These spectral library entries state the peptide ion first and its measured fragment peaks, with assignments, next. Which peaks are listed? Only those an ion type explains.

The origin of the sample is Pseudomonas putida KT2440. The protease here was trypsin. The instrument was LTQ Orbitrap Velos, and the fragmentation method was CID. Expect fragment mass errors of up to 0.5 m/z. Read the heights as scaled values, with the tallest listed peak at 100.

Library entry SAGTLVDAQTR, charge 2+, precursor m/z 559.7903
689.26 ... 100% y6
590.16 ... 91% y5
412.17 ... 42% b5-18
802.36 ... 37% y7
690.24 ... 31% y6 M+1
511.18 ... 28% b6-18
529.27 ... 27% b6
591.18 ... 25% y5 M+1
471.80 ... 22% y9-18^2
475.14 ... 19% y4
430.23 ... 17% b5
803.36 ... 11% y7 M+1
960.34 ... 11% y9
299.21 ... 9% b4-18
317.17 ... 8% b4
512.19 ... 8% b6-18 M+1
404.33 ... 7% y3
413.17 ... 7% b5-18 M+1
276.17 ... 7% y2
530.35 ... 6% b6 M+1
476.28 ... 5% y4 M+1
431.33 ... 5% b5 M+1
644.19 ... 5% b7
961.46 ... 4% y9 M+1
903.46 ... 4% y8
626.38 ... 3% b7-18
Chance of being right: 0.99

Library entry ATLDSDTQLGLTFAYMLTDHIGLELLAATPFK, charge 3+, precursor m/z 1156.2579
1261.74 ... 100% y23^2
1318.12 ... 58% y24^2
1591.74 ... 36% y29^2
1233.24 ... 33% y22^2
1176.78 ... 28% y21^2
1381.98 ... 20% y25^2
1125.87 ... 16% y20^2
1017.02 ... 15% y18^2
1432.48 ... 15% y26^2
1490.64 ... 13% y27^2
1417.17 ... 12% b26^2
989.55 ... 8% y9
860.45 ... 7% y8
1115.39 ... 6% b11
971.59 ... 6% y9-18
984.36 ... 6% b10-18
Chance of being right: 0.99

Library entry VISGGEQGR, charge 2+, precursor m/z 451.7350
356.92 ... 100% b4
603.16 ... 27% y6
546.25 ... 23% y5
212.98 ... 10% b2
470.98 ... 7% y4-18
Chance of being right: 0.90

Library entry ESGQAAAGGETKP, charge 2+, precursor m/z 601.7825
473.20 ... 100% b5
1087.31 ... 71% b12
801.40 ... 64% y9
959.25 ... 56% b11
730.42 ... 54% y8
659.20 ... 47% y7
615.25 ... 43% b7
531.17 ... 42% y5
941.40 ... 29% b11-18
1088.26 ... 26% b12 M+1
345.21 ... 24% y3
616.20 ... 22% b7 M+1
Chance of being right: 0.99